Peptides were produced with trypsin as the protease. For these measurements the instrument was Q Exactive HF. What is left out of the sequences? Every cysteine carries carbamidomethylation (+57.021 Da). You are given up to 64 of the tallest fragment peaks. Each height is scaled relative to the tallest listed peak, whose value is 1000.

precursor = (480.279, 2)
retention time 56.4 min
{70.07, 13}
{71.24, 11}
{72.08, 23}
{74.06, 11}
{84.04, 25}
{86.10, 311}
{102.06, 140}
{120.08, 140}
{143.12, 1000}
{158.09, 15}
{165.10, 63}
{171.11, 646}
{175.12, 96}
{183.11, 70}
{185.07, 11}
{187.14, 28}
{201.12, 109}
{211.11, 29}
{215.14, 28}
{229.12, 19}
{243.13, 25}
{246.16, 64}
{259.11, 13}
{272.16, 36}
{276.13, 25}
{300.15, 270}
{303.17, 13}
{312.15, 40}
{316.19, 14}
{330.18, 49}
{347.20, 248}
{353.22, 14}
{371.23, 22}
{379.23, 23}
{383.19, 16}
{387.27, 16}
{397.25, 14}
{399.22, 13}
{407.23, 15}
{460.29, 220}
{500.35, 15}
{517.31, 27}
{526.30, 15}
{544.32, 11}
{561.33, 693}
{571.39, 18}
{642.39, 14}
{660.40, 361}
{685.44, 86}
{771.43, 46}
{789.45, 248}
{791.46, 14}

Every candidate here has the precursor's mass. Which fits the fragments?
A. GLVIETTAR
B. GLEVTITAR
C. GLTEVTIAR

Best fit: B

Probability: 99%
Fragment matches: a2+ at 143.12; y5+ at 561.33; b2+ at 171.11; y6+ at 660.40; imm(L/I) at 86.10; b3+ at 300.15; y7+ at 789.45; y3+ at 347.20; y4+ at 460.29; imm(E) at 102.06; internal VT at 201.12; y1+ at 175.12; internal VT-H2O at 183.11; y2+ at 246.16; y3-NH3+ at 330.18; y7-H2O+ at 771.43; a3+ at 272.16; internal EV-H2O at 211.11; internal TI at 215.14; internal TI-CO at 187.14; imm(E-H2O) at 84.04; internal LE at 243.13; imm(V) at 72.08; a4+ at 371.23; internal EV at 229.12; y1-NH3+ at 158.09; y6-H2O+ at 642.39; internal TIT at 316.19; b4+ at 399.22; imm(T) at 74.06